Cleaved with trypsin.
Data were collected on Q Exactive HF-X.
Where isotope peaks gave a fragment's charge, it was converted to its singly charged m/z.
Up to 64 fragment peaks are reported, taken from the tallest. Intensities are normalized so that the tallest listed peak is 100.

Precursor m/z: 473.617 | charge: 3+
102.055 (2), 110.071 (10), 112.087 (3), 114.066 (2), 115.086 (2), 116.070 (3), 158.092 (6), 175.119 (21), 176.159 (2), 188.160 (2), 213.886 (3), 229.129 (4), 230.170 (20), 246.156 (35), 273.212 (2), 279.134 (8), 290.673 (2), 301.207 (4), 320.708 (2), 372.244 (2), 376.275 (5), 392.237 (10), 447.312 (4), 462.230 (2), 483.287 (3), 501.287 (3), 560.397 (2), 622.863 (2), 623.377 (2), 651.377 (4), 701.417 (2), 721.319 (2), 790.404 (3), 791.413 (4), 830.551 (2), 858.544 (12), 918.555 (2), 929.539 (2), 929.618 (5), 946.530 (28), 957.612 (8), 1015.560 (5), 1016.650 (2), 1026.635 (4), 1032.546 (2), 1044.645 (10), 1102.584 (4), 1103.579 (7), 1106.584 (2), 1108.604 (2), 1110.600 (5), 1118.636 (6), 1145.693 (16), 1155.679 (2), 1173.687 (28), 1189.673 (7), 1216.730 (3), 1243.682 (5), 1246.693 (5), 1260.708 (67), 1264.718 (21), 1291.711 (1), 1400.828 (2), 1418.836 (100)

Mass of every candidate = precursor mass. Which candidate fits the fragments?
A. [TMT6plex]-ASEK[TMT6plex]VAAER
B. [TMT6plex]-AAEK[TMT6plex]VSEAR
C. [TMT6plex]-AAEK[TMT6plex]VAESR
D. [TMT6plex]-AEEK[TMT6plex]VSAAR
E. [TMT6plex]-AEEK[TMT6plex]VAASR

Option B.

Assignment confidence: almost certain, 99%
Fragment matches: 102.055 immonium E; 112.087 immonium R-NH3; 158.092 y1-NH3; 175.119 y1; 229.129 y2-NH3; 230.170 tag ion; 246.156 y2; 273.212 a1; 301.207 b1; 372.244 b2; 462.230 y4; 501.287 b3; 622.863 b8²⁺; 830.551 a4; 858.544 b4; 918.555 y6; 929.618 a5; 957.612 b5; 1016.650 a6; 1026.635 b6-H2O; 1044.645 b6; 1118.636 y8; 1145.693 a7; 1155.679 b7-H2O; 1173.687 b7; 1418.836 precursor